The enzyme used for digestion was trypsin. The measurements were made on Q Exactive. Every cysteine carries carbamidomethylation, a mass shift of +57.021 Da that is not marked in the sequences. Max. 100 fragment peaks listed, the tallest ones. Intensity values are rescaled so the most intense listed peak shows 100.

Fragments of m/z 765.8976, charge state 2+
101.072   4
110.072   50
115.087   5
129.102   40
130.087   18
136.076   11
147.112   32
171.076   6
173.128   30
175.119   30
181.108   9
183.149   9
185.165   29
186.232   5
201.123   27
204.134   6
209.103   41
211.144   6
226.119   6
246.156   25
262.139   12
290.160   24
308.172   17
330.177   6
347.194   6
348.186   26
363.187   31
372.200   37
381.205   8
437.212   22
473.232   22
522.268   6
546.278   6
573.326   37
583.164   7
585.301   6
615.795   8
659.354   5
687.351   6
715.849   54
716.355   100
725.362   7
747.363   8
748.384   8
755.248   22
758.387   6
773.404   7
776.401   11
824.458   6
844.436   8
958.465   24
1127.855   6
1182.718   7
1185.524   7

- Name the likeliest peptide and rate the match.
  #1 HAVEHLAAEPITDK: high, 99%

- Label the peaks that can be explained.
  110.072 (Imm-H); 209.103 (b2); 129.102 (y1-H2O); 573.326 (y5); 147.112 (y1); 363.187 (y3); 290.160 (b3-H2O); 958.465 (b9); 437.212 (b4); 130.087 (y1-NH3); 308.172 (b3); 262.139 (y2); 181.108 (a2); 844.436 (y8); 773.404 (y7); 758.387 (b7); 687.351 (b6)

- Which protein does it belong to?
  Mitochondrial import inner membrane translocase subunit tim54 (tim54, Q9C0Q7), residues 89 to 102.

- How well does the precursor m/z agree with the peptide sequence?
  Theoretical m/z = 765.8992, thus error = -2.1 ppm.

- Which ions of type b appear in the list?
  b2, b3, b4, b6, b7 and b9.